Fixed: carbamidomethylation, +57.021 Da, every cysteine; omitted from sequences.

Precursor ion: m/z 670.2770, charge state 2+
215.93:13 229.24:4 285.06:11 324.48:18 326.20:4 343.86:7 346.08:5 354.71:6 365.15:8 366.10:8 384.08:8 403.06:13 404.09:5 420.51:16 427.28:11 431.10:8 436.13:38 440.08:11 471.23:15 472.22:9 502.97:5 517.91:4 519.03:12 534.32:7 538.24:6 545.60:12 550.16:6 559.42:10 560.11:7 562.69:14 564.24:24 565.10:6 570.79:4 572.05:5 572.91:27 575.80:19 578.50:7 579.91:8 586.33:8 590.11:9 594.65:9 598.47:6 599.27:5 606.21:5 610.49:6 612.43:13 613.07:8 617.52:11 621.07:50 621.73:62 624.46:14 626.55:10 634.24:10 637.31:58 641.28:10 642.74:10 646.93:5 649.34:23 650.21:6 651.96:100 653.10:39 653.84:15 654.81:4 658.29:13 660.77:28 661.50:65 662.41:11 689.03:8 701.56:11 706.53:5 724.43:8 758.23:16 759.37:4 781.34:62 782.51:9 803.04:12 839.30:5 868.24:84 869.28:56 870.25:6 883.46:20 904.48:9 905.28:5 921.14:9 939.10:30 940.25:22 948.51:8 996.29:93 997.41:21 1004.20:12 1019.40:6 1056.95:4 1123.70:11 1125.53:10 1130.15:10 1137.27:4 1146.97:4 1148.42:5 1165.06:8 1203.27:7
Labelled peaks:
215.93: b3
326.20: b4-H2O
384.08: b5-NH3
436.13: y3
562.69: y10++
564.24: y4
565.10: y4 isotope
661.50: precursor-H2O++
758.23: b9-H2O
759.37: b9-H2O isotope
781.34: y6
782.51: y6 isotope
868.24: y7
869.28: y7 isotope
996.29: y9
997.41: y9 isotope
1148.42: b12-NH3
Plausible peptides:
1. SGAQGASGCQCTR	99%
Modifications: only the fixed ones
Formula: C48H82N20O21S2
Precursor mass error: -0.8 ppm
Cleavages seen: 6 of 12
Order not fixed by the main ion series: S1-A3, G5-A6, G8-C9, C11-R13

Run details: This sample is of Mus musculus origin. Digested with trypsin. These are CID spectra acquired on LTQ Orbitrap. MS2 resolution: low (0.5 m/z tolerance).